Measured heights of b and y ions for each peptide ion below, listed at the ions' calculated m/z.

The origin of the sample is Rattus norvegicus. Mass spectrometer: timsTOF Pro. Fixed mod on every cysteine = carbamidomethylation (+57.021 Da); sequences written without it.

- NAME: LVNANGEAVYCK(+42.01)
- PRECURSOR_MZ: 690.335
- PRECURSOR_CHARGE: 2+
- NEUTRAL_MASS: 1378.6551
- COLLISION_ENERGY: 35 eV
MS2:
pic 327.203 intensité 0.274 b3
pic 349.154 intensité 1.000 y2
pic 398.240 intensité 0.254 b4
pic 512.217 intensité 0.767 y3
pic 512.283 intensité 0.289 b5
pic 569.304 intensité 0.528 b6
pic 611.286 intensité 0.421 y4
pic 682.323 intensité 0.335 y5
pic 698.347 intensité 0.447 b7
pic 769.384 intensité 0.376 b8
pic 811.365 intensité 0.259 y6
pic 868.387 intensité 0.315 y7
pic 868.452 intensité 0.284 b9
pic 982.430 intensité 0.213 y8
pic 1031.516 intensité 0.350 b10
pic 1053.467 intensité 0.228 y9
pic 1167.510 intensité 0.183 y10
pic 1191.546 intensité 0.259 b11
//

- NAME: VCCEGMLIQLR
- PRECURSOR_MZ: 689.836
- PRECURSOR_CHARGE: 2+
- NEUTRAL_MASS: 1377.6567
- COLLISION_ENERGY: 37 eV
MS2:
pic 260.106 intensité 0.702 b2
pic 416.262 intensité 0.343 y3
pic 420.137 intensité 0.925 b3
pic 529.346 intensité 1.000 y4
pic 549.180 intensité 0.321 b4
pic 606.201 intensité 0.433 b5
pic 642.430 intensité 0.888 y5
pic 737.242 intensité 0.358 b6
pic 773.470 intensité 0.478 y6
pic 830.492 intensité 0.925 y7
pic 850.326 intensité 0.239 b7
pic 959.534 intensité 0.351 y8
pic 1119.565 intensité 0.373 y9
pic 1279.596 intensité 0.455 y10
//

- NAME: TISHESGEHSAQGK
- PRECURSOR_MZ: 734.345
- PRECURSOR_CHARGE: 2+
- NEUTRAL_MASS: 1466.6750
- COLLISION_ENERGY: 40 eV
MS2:
pic 332.193 intensité 0.394 y3
pic 439.230 intensité 0.519 b4
pic 490.262 intensité 0.654 y5
pic 568.273 intensité 0.394 b5
pic 627.321 intensité 0.385 y6
pic 712.326 intensité 0.769 b7
pic 813.385 intensité 0.385 y8
pic 841.369 intensité 1.000 b8
pic 900.417 intensité 0.760 y9
pic 978.428 intensité 0.654 b9
pic 1029.460 intensité 0.433 y10
pic 1065.460 intensité 0.635 b10
pic 1136.497 intensité 0.289 b11
pic 1166.518 intensité 0.481 y11
//

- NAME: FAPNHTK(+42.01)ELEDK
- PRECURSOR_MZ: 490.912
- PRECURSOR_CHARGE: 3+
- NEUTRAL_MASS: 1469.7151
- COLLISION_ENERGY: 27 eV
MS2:
pic 219.113 intensité 0.268 b2
pic 262.140 intensité 0.252 y2
pic 391.182 intensité 0.172 y3
pic 484.235 intensité 0.146 b8++
pic 504.266 intensité 0.117 y4
pic 521.264 intensité 0.207 y8++
pic 578.286 intensité 0.318 y9++
pic 605.299 intensité 0.175 b10++
pic 626.812 intensité 1.000 y10++
pic 633.309 intensité 0.141 y5
pic 662.331 intensité 0.480 y11++
pic 662.812 intensité 0.257 b11++
pic 803.415 intensité 0.125 y6
pic 904.462 intensité 0.103 y7
pic 1041.521 intensité 0.194 y8
pic 1080.547 intensité 0.167 b9
pic 1155.564 intensité 0.188 y9
//

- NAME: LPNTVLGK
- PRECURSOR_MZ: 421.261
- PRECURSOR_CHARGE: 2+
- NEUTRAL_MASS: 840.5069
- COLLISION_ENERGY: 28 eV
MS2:
pic 317.218 intensité 0.604 y3
pic 416.287 intensité 0.280 y4
pic 426.235 intensité 0.360 b4
pic 517.334 intensité 0.507 y5
pic 525.303 intensité 0.604 b5
pic 631.377 intensité 0.924 y6
pic 638.387 intensité 0.182 b6
pic 728.430 intensité 1.000 y7
//

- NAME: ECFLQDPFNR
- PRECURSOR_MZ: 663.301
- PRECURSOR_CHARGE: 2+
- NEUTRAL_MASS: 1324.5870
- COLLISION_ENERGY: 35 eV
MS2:
pic 290.081 intensité 0.300 b2
pic 437.149 intensité 0.406 b3
pic 533.283 intensité 0.745 y4
pic 648.310 intensité 0.533 y5
pic 678.292 intensité 0.189 b5
pic 776.369 intensité 1.000 y6
pic 889.453 intensité 0.444 y7
pic 1036.521 intensité 0.500 y8
//

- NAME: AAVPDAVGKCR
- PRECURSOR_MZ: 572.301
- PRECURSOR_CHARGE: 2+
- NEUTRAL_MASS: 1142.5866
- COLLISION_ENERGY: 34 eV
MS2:
pic 335.150 intensité 0.100 y2
pic 520.266 intensité 0.217 y4
pic 525.267 intensité 0.113 b6
pic 619.334 intensité 0.159 y5
pic 690.372 intensité 0.315 y6
pic 805.398 intensité 0.420 y7
pic 902.451 intensité 1.000 y8
pic 1001.520 intensité 0.148 y9
//

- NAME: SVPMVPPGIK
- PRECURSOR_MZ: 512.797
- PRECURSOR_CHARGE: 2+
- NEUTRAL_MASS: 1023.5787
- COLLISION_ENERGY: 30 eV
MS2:
pic 414.271 intensité 0.405 y4
pic 511.324 intensité 1.000 y5
pic 610.392 intensité 0.699 y6
pic 741.433 intensité 0.890 y7
pic 838.486 intensité 0.058 y8
//

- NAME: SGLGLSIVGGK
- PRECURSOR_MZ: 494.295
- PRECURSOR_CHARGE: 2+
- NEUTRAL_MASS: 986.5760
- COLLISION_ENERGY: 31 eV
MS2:
pic 258.145 intensité 0.102 b3
pic 261.156 intensité 0.384 y3
pic 360.224 intensité 0.497 y4
pic 428.250 intensité 0.384 b5
pic 473.308 intensité 0.254 y5
pic 560.340 intensité 1.000 y6
pic 673.424 intensité 0.401 y7
pic 730.446 intensité 0.497 y8
pic 843.530 intensité 0.407 y9
//

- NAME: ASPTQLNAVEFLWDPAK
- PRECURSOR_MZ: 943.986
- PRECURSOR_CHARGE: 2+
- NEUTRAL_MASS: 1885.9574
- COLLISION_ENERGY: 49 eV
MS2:
pic 315.203 intensité 1.000 y3
pic 430.230 intensité 0.471 y4
pic 485.235 intensité 0.735 b5
pic 598.320 intensité 0.461 b6
pic 712.362 intensité 0.196 b7
pic 729.393 intensité 0.490 y6
pic 783.400 intensité 0.608 b8
pic 876.461 intensité 0.569 y7
pic 1005.504 intensité 0.088 y8
pic 1011.511 intensité 0.461 b10
pic 1104.572 intensité 0.422 y9
pic 1402.737 intensité 0.863 y12
//

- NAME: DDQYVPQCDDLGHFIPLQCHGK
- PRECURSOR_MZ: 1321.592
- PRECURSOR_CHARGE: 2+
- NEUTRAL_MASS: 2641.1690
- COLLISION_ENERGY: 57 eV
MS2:
pic 359.120 intensité 0.835 b3
pic 501.224 intensité 1.000 y4
pic 629.282 intensité 0.518 y5
pic 839.419 intensité 0.529 y7
pic 952.503 intensité 0.506 y8
pic 1406.736 intensité 0.459 y12
//

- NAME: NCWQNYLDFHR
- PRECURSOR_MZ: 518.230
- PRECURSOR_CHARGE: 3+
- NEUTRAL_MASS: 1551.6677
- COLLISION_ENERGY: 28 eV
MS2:
pic 275.081 intensité 0.222 b2
pic 287.640 intensité 0.114 y4++
pic 312.178 intensité 0.073 y2
pic 344.182 intensité 0.139 y5++
pic 425.714 intensité 0.233 y6++
pic 459.246 intensité 0.354 y3
pic 461.160 intensité 0.220 b3
pic 482.735 intensité 0.126 y7++
pic 546.765 intensité 0.427 y8++
pic 574.273 intensité 1.000 y4
pic 589.219 intensité 0.313 b4
pic 639.804 intensité 0.247 y9++
pic 687.357 intensité 0.812 y5
pic 703.262 intensité 0.284 b5
pic 719.820 intensité 0.107 y10++
pic 850.421 intensité 0.518 y6
pic 866.325 intensité 0.112 b6
pic 964.464 intensité 0.208 y7
pic 1092.522 intensité 0.080 y8
//